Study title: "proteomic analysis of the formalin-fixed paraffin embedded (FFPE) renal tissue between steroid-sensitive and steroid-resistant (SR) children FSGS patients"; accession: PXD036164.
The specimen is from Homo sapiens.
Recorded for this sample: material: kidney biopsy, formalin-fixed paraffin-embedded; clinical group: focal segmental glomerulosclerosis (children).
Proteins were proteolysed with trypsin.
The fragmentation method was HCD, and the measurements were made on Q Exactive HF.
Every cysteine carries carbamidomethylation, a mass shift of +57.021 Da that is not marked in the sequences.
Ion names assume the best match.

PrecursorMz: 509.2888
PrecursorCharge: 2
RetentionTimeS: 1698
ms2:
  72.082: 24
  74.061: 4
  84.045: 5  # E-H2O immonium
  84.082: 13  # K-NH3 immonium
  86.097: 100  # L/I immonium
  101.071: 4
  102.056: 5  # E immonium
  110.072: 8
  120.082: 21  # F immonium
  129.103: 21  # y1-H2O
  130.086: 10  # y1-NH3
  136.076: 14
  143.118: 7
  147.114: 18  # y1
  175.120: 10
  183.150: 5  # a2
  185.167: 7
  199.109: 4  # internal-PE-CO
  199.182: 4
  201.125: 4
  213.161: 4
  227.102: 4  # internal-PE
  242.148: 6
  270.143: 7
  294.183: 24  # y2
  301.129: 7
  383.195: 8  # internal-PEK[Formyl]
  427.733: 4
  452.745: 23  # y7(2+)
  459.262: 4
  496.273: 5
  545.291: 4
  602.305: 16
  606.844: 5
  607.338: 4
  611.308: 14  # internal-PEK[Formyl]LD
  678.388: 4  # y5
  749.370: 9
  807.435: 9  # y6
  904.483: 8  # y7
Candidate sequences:
1. LPEK[Formyl]LDFK (90%)
Modified residues: formylation on K4
Precursor error: +8.6 ppm
Bonds covered: 5 of 7
From protein: Quinone oxidoreductase (CRYZ, Q08257)